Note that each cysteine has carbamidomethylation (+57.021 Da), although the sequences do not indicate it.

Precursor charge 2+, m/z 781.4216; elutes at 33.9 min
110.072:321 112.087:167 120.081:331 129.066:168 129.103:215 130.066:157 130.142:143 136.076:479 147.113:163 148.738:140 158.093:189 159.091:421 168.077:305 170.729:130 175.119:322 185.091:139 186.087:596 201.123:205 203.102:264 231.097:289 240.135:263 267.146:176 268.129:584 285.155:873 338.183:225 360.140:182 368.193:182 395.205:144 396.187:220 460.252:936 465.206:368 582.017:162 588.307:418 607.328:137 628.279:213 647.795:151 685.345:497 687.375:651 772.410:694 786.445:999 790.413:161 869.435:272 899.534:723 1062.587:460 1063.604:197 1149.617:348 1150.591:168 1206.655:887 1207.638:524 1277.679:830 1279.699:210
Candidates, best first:
- QGVAGSYIVVQPTSR (99%)
Chemical formula: C68H112N20O22
Calculated mass: 1560.8260 Da
Precursor mass error: +1.7 ppm
Explained intensity: 63%
Bonds covered: 11 of 14
Measured neutral mass: 1560.829 Da
Stretches of unproven order: Q1-G2, P12-S14
What each peak is:
786.45,y7
460.25,y4
1206.66,y11
285.16,b3
1277.68,y12
899.53,y8
772.41,prec-H2O^2
687.38,y6
186.09,b2
268.13,b3-NH3
136.08,immonium Y
1062.59,y9
588.31,y5
1149.62,y10
175.12,y1
168.08,b2-H2O
338.18,b4-H2O
396.19,b5-NH3
158.09,a2
267.15,b3-H2O
129.07,int. AG
112.09,immonium R-NH3
395.21,b5-H2O

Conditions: The protease used was trypsin. Acquisition details: instrument Q Exactive, fragmentation HCD.